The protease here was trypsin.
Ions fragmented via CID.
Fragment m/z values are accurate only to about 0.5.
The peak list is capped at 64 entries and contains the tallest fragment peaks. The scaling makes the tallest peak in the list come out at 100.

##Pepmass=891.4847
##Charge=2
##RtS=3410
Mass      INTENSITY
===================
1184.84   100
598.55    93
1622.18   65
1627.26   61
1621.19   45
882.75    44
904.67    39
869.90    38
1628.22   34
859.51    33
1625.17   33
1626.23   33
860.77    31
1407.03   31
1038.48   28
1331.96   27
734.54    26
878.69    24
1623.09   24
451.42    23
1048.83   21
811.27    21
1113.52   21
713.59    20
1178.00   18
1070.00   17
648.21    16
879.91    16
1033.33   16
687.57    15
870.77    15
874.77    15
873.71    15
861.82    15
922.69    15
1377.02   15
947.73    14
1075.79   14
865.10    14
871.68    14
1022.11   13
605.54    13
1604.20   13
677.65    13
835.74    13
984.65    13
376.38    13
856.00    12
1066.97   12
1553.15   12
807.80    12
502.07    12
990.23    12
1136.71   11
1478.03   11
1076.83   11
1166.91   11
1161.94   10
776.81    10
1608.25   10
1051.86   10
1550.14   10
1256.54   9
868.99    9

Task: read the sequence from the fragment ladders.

The precursor m/z of 891.4847 at charge 2+ translates to a neutral mass of 1780.955 Da.

y series, C-terminal residue first, counted from water plus a proton (19.018):
y1 451.42: +432.40 = K(+304.21)
y2 598.55: +147.13 = F
y3 713.59: +115.04 = D
y4 860.77: +147.18 = F
y5 947.73: +86.96 = S
y6 1048.83: +101.10 = T
y7 1178.00: +129.17 = E
y9 1407.03: +229.03 = possibly D + N, or Q + T (order not shown)
MH+ - last y ion: 374.93 = A with the terminal +304.21

Beginning at a proton (1.007), read the b ions from the N-terminus:
b1 376.38: +375.37 = A with the terminal +304.21
b3 605.54: +229.16 = possibly D + N, or Q + T (order not shown)
b4 734.54: +129.00 = E
b5 835.74: +101.20 = T
b6 922.69: +86.95 = S
b8 1184.84: +262.15 = possibly D + F, or D + M(+15.99), or M + M, or V + Y (order not shown)
b9 1331.96: +147.12 = F
Interval from the last b ion to the full peptide (MH+ less H2O): 431.99 = K(+304.21)

That gives [TMTpro]-A[229.16]ETSFDFK[TMTpro]; these steps do not settle the rest.

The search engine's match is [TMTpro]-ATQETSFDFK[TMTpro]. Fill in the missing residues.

229.16: TQ, 229.106 by calculation
Calculated mass 1780.949 Da; observed 1780.955 Da.

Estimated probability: 0.99
Annotation: 376.38 (b1); 451.42 (y1); 598.55 (y2); 605.54 (b3); 713.59 (y3); 734.54 (b4); 835.74 (b5); 860.77 (y4); 861.82 (y4 M+1); 882.75 (precursor-H2O++); 904.67 (b6-H2O); 922.69 (b6); 947.73 (y5); 1048.83 (y6); 1051.86 (b7-H2O); 1166.91 (b8-H2O); 1178.00 (y7); 1184.84 (b8); 1331.96 (b9); 1407.03 (y9)